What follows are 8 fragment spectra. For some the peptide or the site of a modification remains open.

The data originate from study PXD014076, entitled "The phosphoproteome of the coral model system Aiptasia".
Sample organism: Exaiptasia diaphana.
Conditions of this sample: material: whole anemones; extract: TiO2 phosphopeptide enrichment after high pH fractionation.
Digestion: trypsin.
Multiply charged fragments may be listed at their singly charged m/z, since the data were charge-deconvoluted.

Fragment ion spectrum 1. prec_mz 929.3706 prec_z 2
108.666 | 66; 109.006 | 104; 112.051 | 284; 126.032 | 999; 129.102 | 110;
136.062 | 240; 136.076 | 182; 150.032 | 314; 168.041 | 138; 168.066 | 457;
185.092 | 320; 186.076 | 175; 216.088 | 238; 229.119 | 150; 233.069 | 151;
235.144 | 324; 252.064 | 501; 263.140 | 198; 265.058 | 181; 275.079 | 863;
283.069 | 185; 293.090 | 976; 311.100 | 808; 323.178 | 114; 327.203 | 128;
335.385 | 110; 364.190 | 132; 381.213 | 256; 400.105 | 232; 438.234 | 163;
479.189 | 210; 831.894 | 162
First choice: YVTQYS(ph)KEENGPVS(ph)P (50%) or YVTQY(ph)SKEENGPVS(ph)P (35%) or YVT(ph)QYSKEENGPVS(ph)P (5%)
Peak identities (top candidate):
* 235.144 = a2
* 185.092 = y2-H3PO4
* 381.213 = y4-H3PO4
* 479.189 = y4
* 263.140 = b2
* 283.069 = y2
* 136.076 = Y immonium
* 265.058 = y2-H2O
* 438.234 = y5-H3PO4
* 364.190 = b3

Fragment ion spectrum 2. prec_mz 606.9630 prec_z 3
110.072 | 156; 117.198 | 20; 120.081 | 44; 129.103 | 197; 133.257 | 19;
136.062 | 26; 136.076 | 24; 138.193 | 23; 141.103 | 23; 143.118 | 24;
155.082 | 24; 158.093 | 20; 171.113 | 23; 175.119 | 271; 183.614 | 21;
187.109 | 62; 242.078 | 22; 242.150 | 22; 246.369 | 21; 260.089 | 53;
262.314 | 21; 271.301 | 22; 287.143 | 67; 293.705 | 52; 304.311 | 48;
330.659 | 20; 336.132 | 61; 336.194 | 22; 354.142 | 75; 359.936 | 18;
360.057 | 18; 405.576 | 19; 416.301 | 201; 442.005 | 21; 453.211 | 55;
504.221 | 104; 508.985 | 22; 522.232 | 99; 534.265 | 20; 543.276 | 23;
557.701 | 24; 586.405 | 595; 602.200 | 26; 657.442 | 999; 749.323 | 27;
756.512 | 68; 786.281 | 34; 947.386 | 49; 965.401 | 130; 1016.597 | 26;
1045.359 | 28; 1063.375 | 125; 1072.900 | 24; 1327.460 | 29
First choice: ESHVS(ph)PSSGDVAGILKR (95%)
Peak identities:
* 657.442 = y6
* 586.405 = y5
* 175.119 = y1
* 416.301 = y3
* 110.072 = H immonium
* 965.401 = b10-H3PO4
* 1063.375 = b10
* 522.232 = b5-H3PO4
* 354.142 = b3
* 756.512 = y7
* 336.132 = b3-H2O
* 453.211 = b4
* 260.089 = int SGD
* 293.705 = y5 2+
* 786.281 = b7-H2O
* 1045.359 = b10-H2O
* 602.200 = b5-H2O
* 143.118 = int VA-CO
* 171.113 = int VA
* 242.150 = int AGI
* 242.078 = int SGD-H2O
* 158.093 = y1-NH3

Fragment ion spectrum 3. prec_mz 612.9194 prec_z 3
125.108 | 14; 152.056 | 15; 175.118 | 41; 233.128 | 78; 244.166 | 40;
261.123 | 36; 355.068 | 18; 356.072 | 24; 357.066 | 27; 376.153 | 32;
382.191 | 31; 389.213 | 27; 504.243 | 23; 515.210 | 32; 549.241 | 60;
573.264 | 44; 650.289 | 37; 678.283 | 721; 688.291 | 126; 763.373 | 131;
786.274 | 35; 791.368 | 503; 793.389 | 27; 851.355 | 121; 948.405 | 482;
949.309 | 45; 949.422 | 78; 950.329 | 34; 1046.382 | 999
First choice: GRYGDEIPYDS(ph)DVDR (99%)
Peak identities:
* 1046.382 = y8
* 678.283 = b6
* 791.368 = b7
* 948.405 = y8-H3PO4
* 763.373 = a7
* 688.291 = y6-H3PO4
* 851.355 = y7-H3PO4
* 233.128 = int PY-CO
* 949.422 = y8-H3PO4 iso1
* 549.241 = b5
* 573.264 = y5-H3PO4
* 175.118 = y1
* 650.289 = a6
* 261.123 = int PY
* 786.274 = y6
* 376.153 = int PYD
* 389.213 = y3
* 504.243 = y4

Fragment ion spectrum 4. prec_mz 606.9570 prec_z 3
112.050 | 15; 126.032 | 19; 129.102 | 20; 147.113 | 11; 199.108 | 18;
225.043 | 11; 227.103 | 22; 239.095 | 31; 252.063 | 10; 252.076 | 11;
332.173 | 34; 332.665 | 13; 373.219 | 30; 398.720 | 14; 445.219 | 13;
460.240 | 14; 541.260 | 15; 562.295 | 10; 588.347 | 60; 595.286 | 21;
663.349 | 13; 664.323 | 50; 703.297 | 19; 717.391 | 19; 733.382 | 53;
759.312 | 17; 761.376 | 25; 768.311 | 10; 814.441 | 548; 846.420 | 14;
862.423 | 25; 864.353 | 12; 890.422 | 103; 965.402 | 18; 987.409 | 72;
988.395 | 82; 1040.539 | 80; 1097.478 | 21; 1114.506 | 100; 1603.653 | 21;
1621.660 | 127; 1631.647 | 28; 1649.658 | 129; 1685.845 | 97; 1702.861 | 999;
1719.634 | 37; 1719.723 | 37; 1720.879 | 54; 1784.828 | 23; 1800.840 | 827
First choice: QPMRVS(ph)PEPESKPTR (90%)
Peak identities:
* 814.441 = y7
* 988.395 = b8-NH3
* 1040.539 = y9
* 987.409 = b8-H2O
* 588.347 = y5
* 373.219 = y3
* 717.391 = y6
* 398.720 = y7-H2O 2+

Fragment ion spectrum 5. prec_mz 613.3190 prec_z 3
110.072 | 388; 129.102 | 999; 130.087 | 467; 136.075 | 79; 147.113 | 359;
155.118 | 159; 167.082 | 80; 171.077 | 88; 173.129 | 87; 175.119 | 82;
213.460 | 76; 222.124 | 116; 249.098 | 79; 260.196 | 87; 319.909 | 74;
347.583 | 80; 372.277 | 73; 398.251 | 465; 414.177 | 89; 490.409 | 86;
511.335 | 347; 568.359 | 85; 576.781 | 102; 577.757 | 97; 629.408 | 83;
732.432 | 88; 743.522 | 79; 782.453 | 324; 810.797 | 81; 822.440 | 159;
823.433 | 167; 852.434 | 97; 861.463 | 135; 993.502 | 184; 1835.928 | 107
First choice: RQILTST(ph)PEKNTELK (45%) or RQILTS(ph)TPEKNTELK (40%) or RQILT(ph)STPEKNTELK (15%)
Peak identities (top candidate):
* 129.102 = y1-H2O
* 130.087 = y1-NH3
* 398.251 = b3
* 147.113 = y1
* 511.335 = b4
* 782.453 = b7-H3PO4
* 861.463 = y7
* 732.432 = y6
* 260.196 = y2

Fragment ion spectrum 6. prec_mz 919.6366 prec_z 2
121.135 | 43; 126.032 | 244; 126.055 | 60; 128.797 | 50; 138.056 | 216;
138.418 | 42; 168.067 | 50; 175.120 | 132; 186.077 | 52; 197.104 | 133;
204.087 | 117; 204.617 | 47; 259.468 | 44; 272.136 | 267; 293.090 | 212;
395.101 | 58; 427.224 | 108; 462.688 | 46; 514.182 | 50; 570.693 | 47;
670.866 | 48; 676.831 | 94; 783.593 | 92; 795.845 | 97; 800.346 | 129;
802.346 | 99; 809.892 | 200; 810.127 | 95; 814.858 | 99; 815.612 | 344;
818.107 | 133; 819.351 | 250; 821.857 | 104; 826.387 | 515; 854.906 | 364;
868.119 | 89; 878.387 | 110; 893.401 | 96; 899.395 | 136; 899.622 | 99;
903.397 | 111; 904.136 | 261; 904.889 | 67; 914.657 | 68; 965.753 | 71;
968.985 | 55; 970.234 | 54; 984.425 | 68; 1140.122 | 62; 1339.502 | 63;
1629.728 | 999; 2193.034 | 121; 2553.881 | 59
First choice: none found

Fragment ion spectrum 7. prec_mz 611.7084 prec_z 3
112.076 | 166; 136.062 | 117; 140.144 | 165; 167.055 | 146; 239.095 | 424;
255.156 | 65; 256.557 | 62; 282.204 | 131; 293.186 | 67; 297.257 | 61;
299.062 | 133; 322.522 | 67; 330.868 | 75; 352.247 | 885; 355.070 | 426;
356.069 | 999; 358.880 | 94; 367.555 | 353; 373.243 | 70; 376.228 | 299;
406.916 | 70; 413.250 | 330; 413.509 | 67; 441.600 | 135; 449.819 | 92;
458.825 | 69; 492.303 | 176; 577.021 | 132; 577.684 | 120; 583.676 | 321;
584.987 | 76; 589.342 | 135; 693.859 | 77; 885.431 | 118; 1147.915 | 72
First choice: YIVEGKINIFVRILR (60%)
Peak identities:
* 376.228 = b3
* 589.342 = b10 2+
* 458.825 = y7 2+

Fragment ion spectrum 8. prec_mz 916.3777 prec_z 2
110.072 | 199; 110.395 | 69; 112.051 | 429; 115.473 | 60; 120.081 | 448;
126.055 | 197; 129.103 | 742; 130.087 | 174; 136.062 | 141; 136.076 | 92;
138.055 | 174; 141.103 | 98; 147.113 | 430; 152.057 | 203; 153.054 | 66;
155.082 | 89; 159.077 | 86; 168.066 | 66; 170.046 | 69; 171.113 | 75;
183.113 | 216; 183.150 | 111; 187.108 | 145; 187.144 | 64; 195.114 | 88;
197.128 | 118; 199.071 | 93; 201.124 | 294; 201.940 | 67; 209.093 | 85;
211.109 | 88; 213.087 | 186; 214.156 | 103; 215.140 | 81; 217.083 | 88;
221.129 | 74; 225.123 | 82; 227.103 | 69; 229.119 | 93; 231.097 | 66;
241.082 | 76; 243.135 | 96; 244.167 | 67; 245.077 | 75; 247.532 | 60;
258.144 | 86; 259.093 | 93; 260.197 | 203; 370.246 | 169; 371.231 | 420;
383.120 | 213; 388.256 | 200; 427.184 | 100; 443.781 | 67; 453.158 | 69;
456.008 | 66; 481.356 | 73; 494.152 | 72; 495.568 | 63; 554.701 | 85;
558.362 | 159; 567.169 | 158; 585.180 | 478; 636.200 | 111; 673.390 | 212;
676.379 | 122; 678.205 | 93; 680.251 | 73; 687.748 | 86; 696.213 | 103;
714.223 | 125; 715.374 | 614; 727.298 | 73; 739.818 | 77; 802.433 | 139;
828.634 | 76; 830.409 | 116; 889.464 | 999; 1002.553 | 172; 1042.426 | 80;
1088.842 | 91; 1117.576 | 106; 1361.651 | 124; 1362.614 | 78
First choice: (ac)-STSDDS(ph)DLSEDGIQLK (55%) or (ac)-STS(ph)DDSDLSEDGIQLK (30%) or (ac)-S(ph)TSDDSDLSEDGIQLK (10%)
Peak identities (top candidate):
* 889.464 = y8
* 129.103 = y1-H2O
* 147.113 = y1
* 371.231 = y3-NH3
* 673.390 = y6
* 260.197 = y2
* 388.256 = y3
* 213.087 = b2-H2O
* 130.087 = y1-NH3
* 1002.553 = y9
* 370.246 = y3-H2O
* 558.362 = y5
* 802.433 = y7
* 1117.576 = y10
* 231.097 = b2